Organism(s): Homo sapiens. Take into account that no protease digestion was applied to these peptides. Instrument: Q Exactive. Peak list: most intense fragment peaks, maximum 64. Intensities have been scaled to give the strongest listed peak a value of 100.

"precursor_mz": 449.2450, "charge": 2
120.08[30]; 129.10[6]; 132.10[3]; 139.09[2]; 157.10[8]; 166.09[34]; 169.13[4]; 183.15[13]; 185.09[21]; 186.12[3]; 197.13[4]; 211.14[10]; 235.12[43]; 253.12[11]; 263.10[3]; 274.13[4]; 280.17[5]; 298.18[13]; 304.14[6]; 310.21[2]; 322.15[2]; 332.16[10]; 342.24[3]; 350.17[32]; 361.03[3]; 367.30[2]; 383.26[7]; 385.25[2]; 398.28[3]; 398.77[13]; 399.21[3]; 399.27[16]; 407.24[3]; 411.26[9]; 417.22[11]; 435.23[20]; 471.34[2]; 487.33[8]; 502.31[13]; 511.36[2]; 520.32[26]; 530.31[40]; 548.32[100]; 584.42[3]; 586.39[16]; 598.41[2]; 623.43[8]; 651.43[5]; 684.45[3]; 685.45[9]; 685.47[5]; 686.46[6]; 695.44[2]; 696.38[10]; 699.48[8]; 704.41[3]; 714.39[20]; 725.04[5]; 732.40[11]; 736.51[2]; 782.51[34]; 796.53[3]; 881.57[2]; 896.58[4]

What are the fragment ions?
y1 (166.09) | y2 (253.12) | y3 (350.17) | b2 (235.12) | b3 (322.15) | b4 (435.23) | b5 (548.32) | b7 (732.40) | y3-H2O (332.16) | b3-H2O (304.14) | b4-H2O (417.22) | b5-H2O (530.31) | b7-H2O (714.39) | a4 (407.24) | a5 (520.32) | a7 (704.41) | PS-CO internal (157.10) | LP-CO internal (183.15) | PS internal (185.09) | LP internal (211.14) | PSL-H2O internal (280.17) | PSL internal (298.18) | PSLL internal (411.26)

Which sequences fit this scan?
HPSLLPSF
ID confidence: 0.99
Competing matches: nothing close

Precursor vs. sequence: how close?
The error is -0.2 ppm relative to the theoretical m/z of 449.2451.

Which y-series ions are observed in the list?
y1, y2 and y3.

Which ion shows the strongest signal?
m/z 548.32: b5, the first 5 residues (HPSLL), charge 1+.

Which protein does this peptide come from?
Trifunctional purine biosynthetic protein adenosine-3 (GART, P22102), residues 915 to 922.